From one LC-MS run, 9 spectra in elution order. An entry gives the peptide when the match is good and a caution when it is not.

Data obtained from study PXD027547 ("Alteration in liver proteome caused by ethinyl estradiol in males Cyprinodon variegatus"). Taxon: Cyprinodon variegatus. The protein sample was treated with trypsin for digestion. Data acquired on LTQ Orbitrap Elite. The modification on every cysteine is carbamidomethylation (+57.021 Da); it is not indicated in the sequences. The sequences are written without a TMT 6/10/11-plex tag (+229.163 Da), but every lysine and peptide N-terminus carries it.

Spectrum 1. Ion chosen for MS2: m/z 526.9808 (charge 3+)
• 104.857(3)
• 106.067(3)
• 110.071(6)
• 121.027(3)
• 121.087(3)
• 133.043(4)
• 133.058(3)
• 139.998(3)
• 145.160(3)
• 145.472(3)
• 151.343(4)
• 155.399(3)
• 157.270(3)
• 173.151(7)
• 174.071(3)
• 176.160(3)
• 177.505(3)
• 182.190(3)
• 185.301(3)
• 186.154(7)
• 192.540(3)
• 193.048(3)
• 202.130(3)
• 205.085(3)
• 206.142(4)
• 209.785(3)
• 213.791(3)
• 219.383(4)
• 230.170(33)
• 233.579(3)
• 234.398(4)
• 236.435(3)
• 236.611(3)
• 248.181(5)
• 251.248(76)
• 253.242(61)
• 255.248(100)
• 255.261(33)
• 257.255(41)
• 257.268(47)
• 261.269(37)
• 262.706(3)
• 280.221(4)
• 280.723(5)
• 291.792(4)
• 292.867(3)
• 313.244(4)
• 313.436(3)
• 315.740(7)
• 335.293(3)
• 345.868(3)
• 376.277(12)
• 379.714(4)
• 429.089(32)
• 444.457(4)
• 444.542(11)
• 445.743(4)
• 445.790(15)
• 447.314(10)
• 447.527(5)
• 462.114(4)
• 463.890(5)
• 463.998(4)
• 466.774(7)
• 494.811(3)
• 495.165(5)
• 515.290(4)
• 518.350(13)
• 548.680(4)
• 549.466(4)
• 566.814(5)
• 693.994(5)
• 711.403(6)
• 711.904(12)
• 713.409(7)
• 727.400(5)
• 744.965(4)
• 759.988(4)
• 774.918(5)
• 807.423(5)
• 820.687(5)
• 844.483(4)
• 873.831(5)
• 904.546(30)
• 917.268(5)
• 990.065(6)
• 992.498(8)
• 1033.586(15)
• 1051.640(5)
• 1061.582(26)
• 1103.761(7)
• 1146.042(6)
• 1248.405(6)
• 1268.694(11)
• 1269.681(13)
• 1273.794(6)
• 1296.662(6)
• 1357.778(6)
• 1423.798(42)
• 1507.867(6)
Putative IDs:
#1 KANCEAAK (0.90)
Interpreted peaks: 230.170 = whole tag; 1061.582 = b5; 1033.586 = a5; 518.350 = y3; 376.277 = y1; 447.314 = y2; 992.498 = y7; 466.774 = b4++; 566.814 = b6++; 807.423 = y5; 133.043 = imm. C(cam)

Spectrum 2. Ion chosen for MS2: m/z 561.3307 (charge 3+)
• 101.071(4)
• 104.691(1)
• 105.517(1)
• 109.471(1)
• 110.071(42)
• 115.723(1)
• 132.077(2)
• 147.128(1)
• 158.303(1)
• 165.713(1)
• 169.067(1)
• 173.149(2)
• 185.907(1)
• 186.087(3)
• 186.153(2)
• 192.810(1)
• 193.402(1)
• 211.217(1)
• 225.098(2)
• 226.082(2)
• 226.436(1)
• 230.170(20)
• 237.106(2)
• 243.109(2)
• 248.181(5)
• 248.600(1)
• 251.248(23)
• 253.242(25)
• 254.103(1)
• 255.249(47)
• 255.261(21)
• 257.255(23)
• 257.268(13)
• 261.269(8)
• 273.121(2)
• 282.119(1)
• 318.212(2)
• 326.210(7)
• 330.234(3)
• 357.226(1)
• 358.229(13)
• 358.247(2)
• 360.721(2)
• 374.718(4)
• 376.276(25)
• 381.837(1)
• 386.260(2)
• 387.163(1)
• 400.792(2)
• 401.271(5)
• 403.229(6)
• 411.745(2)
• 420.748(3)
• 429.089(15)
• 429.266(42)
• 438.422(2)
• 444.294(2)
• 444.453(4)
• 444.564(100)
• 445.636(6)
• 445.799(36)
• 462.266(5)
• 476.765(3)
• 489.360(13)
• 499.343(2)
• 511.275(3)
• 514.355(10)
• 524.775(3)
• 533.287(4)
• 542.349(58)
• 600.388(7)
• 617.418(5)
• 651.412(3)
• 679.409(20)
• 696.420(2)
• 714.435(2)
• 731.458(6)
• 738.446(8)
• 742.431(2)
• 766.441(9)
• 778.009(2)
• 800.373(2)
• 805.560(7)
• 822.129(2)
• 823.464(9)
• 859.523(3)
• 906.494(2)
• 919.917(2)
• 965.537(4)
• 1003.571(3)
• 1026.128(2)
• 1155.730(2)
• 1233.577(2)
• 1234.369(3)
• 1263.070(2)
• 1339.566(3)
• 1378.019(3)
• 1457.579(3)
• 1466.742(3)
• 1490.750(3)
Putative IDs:
#1 QALHSGQNQLK (0.99)
Interpreted peaks: 542.349 = b3; 110.071 = imm. H; 429.266 = b2; 376.276 = y1; 679.409 = b4; 230.170 = whole tag; 358.229 = b1; 489.360 = y2; 514.355 = a3; 766.441 = b5; 823.464 = b6; 738.446 = a5; 600.388 = y3-NH3; 731.458 = y4; 403.229 = b6-H2O++; 617.418 = y3; 401.271 = a2; 101.071 = imm. Q; 374.718 = b5-H2O++; 533.287 = b8++; 1003.571 = y7; 859.523 = y5; 330.234 = a1; 524.775 = b8-NH3++; 651.412 = a4; 714.435 = y4-NH3; 273.121 = int. SGQ; 387.163 = int. SGQN; 282.119 = int. HSG

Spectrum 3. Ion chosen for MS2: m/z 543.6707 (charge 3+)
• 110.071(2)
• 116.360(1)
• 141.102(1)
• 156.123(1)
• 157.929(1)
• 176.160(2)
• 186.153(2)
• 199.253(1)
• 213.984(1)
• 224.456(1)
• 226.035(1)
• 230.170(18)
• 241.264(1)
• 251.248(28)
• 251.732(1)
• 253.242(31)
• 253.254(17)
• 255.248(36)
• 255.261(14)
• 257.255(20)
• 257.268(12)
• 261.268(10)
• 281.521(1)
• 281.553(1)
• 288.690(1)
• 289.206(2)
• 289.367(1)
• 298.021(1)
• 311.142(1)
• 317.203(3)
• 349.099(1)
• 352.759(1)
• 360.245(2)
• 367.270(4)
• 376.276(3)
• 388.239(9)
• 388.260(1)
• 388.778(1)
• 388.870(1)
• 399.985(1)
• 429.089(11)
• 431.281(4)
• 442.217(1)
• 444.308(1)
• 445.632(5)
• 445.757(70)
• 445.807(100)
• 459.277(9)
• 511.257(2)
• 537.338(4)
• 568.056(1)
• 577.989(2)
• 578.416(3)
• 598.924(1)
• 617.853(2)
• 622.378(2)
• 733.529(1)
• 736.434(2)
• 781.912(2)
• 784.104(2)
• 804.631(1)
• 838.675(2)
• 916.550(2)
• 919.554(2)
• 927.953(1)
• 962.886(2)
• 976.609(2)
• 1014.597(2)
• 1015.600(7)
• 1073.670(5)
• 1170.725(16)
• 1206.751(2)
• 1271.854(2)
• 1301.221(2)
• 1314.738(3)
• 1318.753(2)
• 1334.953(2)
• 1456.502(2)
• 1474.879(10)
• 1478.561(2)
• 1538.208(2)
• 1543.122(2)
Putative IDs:
#1 SAAPPGADKK (0.90)
Interpreted peaks: 230.170 = whole tag; 1170.725 = y7; 459.277 = b3; 388.239 = b2; 1073.670 = y6; 431.281 = a3; 367.270 = y2++; 537.338 = y6++; 376.276 = y1; 317.203 = b1; 360.245 = a2; 976.609 = y5; 289.206 = a1; 733.529 = y2

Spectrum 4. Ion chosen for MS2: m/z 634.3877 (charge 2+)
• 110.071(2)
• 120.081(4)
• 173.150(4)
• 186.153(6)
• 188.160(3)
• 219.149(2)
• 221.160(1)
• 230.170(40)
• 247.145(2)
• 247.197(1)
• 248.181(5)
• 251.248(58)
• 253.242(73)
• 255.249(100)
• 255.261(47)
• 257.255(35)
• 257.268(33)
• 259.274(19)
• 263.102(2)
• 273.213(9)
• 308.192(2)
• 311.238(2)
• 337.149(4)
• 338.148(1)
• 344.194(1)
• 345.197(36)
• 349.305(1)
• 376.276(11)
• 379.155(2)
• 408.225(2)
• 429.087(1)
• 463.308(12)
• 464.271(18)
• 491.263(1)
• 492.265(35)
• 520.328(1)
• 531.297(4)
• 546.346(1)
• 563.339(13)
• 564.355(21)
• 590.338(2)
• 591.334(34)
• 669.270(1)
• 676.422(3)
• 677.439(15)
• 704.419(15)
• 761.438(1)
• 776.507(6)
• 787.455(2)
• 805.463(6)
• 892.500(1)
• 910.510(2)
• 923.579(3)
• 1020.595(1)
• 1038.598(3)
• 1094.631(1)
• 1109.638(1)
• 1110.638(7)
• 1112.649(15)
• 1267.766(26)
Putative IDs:
#1 DFVITSK (0.65)
#2 DVFITSK (0.10)
Interpreted peaks for the first candidate: 230.170 = whole tag; 345.197 = b1; 492.265 = b2; 591.334 = b3; 1267.766 = precursor; 564.355 = y3; 464.271 = a2; 677.439 = y4; 704.419 = b4; 563.339 = a3; 463.308 = y2; 376.276 = y1; 776.507 = y5; 805.463 = b5; 120.081 = imm. F; 676.422 = a4; 923.579 = y6; 787.455 = b5-H2O; 892.500 = b6; 546.346 = y3-H2O

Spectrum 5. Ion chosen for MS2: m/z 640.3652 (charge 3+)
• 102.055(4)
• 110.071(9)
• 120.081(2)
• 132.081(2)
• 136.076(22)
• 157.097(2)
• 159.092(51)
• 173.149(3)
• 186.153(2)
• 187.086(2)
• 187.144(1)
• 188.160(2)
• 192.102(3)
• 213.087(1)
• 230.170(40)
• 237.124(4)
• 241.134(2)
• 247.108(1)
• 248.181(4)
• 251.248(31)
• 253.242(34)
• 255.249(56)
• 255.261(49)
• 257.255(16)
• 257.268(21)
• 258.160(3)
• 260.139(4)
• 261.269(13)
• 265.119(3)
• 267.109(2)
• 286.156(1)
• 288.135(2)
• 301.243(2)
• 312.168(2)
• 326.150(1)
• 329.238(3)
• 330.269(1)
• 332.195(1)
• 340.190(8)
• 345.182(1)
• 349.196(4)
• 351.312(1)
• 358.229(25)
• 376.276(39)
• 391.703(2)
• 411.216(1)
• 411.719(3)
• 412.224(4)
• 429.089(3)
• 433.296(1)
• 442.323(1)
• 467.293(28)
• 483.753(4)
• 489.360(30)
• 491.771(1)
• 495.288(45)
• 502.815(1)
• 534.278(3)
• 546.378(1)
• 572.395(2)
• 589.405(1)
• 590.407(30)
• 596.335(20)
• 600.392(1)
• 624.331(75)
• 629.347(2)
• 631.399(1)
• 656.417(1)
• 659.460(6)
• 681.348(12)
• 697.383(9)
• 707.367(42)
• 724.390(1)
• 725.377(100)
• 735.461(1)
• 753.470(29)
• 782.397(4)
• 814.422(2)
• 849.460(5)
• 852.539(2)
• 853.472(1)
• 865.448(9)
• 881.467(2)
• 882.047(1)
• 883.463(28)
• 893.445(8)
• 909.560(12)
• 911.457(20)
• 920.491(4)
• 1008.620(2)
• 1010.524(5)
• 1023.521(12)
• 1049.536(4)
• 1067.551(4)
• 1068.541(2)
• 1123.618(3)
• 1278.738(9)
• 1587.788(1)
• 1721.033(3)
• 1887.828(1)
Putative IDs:
#1 QHETWVGVYTLK (0.99)
Interpreted peaks: 725.377 = b4; 624.331 = b3; 159.092 = imm. W; 495.288 = b2; 707.367 = b4-H2O; 230.170 = whole tag; 376.276 = y1; 590.407 = y3; 489.360 = y2; 753.470 = y4; 883.463 = a5; 467.293 = a2; 358.229 = b1; 136.076 = imm. Y; 911.457 = b5; 596.335 = a3; 909.560 = y6; 697.383 = a4; 1278.738 = y9-NH3; 110.071 = imm. H; 893.445 = b5-H2O; 1010.524 = b6; 260.139 = int. TW-CO; 102.055 = imm. E; 1049.536 = b7-H2O; 1067.551 = b7; 237.124 = int. YT-CO; 265.119 = int. YT; 258.160 = int. WV-CO; 534.278 = b7++; 267.109 = int. HE; 572.395 = y3-H2O; 852.539 = y5; 1008.620 = y7; 288.135 = int. TW; 157.097 = int. VG; 247.108 = int. YT-H2O; 286.156 = int. WV; 735.461 = y4-H2O

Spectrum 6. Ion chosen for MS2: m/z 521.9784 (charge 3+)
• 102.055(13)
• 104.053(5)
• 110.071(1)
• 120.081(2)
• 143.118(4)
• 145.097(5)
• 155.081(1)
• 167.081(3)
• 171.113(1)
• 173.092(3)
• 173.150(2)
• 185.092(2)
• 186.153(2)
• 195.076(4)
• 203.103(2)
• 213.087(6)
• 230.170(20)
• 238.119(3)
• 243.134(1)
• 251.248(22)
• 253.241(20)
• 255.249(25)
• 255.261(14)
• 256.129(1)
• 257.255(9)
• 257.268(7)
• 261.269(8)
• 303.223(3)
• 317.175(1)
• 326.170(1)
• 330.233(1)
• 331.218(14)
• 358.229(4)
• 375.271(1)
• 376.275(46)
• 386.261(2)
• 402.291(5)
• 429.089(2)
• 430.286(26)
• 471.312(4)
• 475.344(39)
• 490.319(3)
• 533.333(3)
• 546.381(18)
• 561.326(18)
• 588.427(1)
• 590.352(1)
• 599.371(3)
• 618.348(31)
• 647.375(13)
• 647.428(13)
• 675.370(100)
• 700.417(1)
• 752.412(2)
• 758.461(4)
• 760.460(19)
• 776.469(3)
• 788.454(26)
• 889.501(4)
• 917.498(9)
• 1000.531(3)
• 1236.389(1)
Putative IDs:
#1 TVMGGLETAVK (0.99)
Interpreted peaks: 675.370 = b5; 376.275 = y1; 475.344 = y2; 618.348 = b4; 430.286 = b2; 788.454 = b6; 230.170 = whole tag; 760.460 = a6; 561.326 = b3; 546.381 = y3; 331.218 = b1; 647.375 = a5; 647.428 = y4; 102.055 = imm. E; 917.498 = b7; 145.097 = int. TA-CO; 402.291 = a2; 104.053 = imm. M; 758.461 = y5-H2O; 143.118 = int. GL-CO; 889.501 = a7; 533.333 = a3; 303.223 = a1; 1000.531 = b8-H2O; 173.092 = int. TA; 776.469 = y5; 590.352 = a4; 243.134 = int. LE; 171.113 = int. GL; 155.081 = int. TA-H2O

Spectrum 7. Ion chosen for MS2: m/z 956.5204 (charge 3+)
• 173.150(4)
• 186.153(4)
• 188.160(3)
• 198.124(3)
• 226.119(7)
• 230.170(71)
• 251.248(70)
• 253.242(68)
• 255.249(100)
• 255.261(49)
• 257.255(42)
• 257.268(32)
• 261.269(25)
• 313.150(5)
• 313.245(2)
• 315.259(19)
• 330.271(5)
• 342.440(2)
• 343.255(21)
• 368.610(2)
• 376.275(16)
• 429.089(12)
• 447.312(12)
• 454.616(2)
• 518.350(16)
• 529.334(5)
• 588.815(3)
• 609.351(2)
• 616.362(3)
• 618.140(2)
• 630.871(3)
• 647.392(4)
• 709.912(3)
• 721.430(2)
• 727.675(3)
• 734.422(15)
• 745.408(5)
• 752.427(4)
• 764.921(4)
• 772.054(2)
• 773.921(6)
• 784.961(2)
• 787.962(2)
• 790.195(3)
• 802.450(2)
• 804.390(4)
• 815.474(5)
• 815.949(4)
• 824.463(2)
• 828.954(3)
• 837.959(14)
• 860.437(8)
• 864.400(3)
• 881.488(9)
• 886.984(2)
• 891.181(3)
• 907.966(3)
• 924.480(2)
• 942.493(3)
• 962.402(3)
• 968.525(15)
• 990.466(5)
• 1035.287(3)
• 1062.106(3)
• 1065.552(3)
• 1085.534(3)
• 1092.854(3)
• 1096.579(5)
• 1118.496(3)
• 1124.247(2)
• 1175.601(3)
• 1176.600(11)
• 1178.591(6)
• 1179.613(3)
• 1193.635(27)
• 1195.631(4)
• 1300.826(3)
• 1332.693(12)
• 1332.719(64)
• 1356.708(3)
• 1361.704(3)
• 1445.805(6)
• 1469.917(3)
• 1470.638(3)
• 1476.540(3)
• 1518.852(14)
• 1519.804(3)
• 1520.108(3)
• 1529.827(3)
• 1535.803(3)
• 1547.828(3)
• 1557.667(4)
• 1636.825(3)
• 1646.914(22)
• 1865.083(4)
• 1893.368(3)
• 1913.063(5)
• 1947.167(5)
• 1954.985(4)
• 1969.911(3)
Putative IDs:
#1 IWSEDKDITQPQSFSEAAK (0.99)
Interpreted peaks: 230.170 = whole tag; 1332.719 = b7; 1193.635 = y9; 343.255 = b1; 315.259 = a1; 518.350 = y3; 376.275 = y1; 734.422 = y5; 968.525 = y7; 837.959 = b10++; 447.312 = y2; 1176.600 = y9-NH3; 881.488 = y6; 860.437 = b5; 1445.805 = b8; 313.150 = int. PQS; 745.408 = b4; 1096.579 = y8; 529.334 = b2; 647.392 = y4; 764.921 = b9-H2O++; 1529.827 = b9-NH3; 1175.601 = b16++; 828.954 = b10-H2O++; 616.362 = b3; 609.351 = b6++

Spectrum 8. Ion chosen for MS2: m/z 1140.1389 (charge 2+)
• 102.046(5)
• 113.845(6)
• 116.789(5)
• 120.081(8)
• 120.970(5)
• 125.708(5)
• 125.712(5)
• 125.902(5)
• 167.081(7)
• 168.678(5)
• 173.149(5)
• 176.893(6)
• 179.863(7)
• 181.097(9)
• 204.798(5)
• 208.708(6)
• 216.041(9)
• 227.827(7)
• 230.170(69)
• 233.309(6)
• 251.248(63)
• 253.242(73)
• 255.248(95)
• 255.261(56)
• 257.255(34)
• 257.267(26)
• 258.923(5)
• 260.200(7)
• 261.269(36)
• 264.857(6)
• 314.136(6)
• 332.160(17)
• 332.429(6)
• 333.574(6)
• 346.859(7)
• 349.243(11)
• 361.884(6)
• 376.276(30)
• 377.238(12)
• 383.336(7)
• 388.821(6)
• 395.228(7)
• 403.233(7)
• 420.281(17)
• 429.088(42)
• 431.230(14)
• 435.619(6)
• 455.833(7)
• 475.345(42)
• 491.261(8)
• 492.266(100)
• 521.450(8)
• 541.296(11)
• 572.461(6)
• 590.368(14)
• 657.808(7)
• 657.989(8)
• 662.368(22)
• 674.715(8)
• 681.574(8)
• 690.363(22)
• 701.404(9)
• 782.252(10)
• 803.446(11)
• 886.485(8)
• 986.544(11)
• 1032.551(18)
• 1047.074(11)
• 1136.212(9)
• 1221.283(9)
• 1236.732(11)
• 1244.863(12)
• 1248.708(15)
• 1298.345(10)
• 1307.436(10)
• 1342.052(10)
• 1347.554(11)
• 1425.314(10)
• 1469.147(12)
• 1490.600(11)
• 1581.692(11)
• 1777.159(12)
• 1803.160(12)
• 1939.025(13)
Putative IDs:
#1 FDPTLTQPSFVVQDVK (0.99)
Interpreted peaks: 492.266 = b2; 230.170 = whole tag; 475.345 = y2; 376.276 = y1; 662.368 = a4; 690.363 = b4; 1032.551 = b7; 332.160 = int. PSF; 590.368 = y3; 431.230 = int. PSFV; 377.238 = b1; 349.243 = a1; 803.446 = b5; 541.296 = int. PTLTQ; 701.404 = y4-NH3; 886.485 = b6-H2O; 120.081 = imm. F; 314.136 = int. DPT

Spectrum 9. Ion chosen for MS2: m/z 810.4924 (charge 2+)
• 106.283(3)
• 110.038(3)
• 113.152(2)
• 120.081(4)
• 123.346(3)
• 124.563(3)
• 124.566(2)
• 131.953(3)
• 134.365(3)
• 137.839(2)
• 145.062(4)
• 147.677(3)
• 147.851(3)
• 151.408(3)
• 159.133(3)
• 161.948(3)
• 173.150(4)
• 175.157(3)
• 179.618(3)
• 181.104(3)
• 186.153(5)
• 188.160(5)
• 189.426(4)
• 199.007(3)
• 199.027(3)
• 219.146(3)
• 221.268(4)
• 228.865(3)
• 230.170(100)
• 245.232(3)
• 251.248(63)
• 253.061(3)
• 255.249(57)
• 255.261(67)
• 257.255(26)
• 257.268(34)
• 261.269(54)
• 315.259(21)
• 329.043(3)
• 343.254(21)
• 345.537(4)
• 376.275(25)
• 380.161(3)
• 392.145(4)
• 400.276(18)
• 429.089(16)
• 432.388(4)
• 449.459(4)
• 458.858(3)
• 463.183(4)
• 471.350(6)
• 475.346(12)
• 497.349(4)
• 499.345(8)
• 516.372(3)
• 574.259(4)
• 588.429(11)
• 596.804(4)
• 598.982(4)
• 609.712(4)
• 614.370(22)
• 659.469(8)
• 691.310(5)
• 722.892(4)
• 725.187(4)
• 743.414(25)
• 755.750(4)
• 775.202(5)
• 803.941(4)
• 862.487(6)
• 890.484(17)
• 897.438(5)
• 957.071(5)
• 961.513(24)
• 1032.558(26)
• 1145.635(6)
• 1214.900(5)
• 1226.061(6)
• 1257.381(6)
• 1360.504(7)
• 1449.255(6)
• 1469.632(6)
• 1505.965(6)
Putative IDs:
#1 IGVDEFAALVK (0.99)
Interpreted peaks: 230.170 = whole tag; 1032.558 = b8; 743.414 = b5; 376.275 = y1; 961.513 = b7; 614.370 = b4; 343.254 = b1; 315.259 = a1; 400.276 = b2; 890.484 = b6; 475.346 = y2; 588.429 = y3; 499.345 = b3; 659.469 = y4; 1145.635 = b9; 862.487 = a6; 471.350 = a3; 463.183 = int. DEFA; 120.081 = imm. F; 392.145 = int. DEF